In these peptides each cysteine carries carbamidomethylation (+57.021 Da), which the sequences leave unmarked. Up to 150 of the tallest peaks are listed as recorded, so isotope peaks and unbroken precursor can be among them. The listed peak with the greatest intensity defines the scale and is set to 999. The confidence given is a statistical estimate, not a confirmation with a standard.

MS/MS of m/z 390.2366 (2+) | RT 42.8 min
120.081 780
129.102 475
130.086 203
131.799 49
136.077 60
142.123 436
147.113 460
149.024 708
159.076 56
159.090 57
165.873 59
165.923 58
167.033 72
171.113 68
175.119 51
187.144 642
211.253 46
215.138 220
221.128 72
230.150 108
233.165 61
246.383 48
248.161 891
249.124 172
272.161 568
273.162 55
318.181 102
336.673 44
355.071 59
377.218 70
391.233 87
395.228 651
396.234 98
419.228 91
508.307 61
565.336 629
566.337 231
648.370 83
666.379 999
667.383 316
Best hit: ITGLFTK, probability 99%
PTMs: none; Chemical formula: C37H62N8O10; Precursor error: -0.3 ppm; Explained intensity: 81%; Residues whose order the peaks leave open: none
Explained peaks: 120.081 Imm-F; 129.102 y1-H2O; 130.086 y1-NH3; 147.113 y1; 159.076 int TG; 171.113 int GL; 187.144 a2; 215.138 b2; 221.128 int FT-CO; 230.150 y2-H2O; 248.161 y2; 249.124 int FT; 272.161 b3; 273.162 b3 13C; 318.181 int GLF; 377.218 y3-H2O; 395.228 y3; 396.234 y3 13C; 419.228 int TGLF; 508.307 y4; 565.336 y5; 566.337 y5 13C; 648.370 y6-H2O; 666.379 y6; 667.383 y6 13C

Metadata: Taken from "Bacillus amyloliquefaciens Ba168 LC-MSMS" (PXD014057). Taxonomy: Bacillus amyloliquefaciens. Digestion of the proteins employed trypsin. Instrument: Q Exactive.